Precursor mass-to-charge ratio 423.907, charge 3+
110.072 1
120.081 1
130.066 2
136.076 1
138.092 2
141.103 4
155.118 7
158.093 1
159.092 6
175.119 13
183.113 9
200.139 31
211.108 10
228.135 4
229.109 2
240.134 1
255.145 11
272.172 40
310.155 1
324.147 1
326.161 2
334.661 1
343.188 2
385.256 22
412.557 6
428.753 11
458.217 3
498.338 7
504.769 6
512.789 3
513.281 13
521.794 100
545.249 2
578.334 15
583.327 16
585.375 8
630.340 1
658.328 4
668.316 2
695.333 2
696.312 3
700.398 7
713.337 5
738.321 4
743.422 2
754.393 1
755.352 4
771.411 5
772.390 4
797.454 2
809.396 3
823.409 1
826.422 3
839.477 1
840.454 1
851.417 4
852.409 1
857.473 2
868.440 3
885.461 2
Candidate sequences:
#1 NLWRDSIIPR (prob. 0.99)
Modifications: none | Formula: C57H92N18O15 | Calculated mass: 1268.6990 Da | Backbone bonds with an ion: 9 of 9 | Protein's organism: Homo sapiens | Neutral mass: 1268.699 Da | Stretches of unproven order: none
Identified fragments:
110.072 1 unassigned
120.081 1 unassigned
130.066 2 unassigned
136.076 1 unassigned
138.092 2 unassigned
141.103 4 unassigned
155.118 7 unassigned
158.093 1 y1-NH3
159.092 6 W immonium
175.119 13 y1
183.113 9 unassigned
200.139 31 a2
211.108 10 b2-NH3
228.135 4 b2
229.109 2 unassigned
240.134 1 unassigned
255.145 11 y2-NH3
272.172 40 y2
310.155 1 unassigned
324.147 1 unassigned
326.161 2 unassigned
334.661 1 b5-NH3++
343.188 2 internal-WR
385.256 22 y3
412.557 6 unassigned
428.753 11 y7++
458.217 3 internal-WRD
498.338 7 y4
504.769 6 unassigned
512.789 3 y8-H2O++
513.281 13 y8-NH3++
521.794 100 y8++
545.249 2 internal-WRDS
578.334 15 y9++
583.327 16 unassigned
585.375 8 y5
630.340 1 unassigned
658.328 4 unassigned
668.316 2 b5-NH3
695.333 2 unassigned
696.312 3 unassigned
700.398 7 y6
713.337 5 unassigned
738.321 4 unassigned
743.422 2 unassigned
754.393 1 unassigned
755.352 4 b6-NH3
771.411 5 unassigned
772.390 4 unassigned
797.454 2 unassigned
809.396 3 unassigned
823.409 1 unassigned
826.422 3 unassigned
839.477 1 y7-NH3
840.454 1 unassigned
851.417 4 unassigned
852.409 1 unassigned
857.473 2 unassigned
868.440 3 unassigned
885.461 2 b7

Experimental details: Organism(s): Homo sapiens. Protease: trypsin. Fragmentation method: HCD.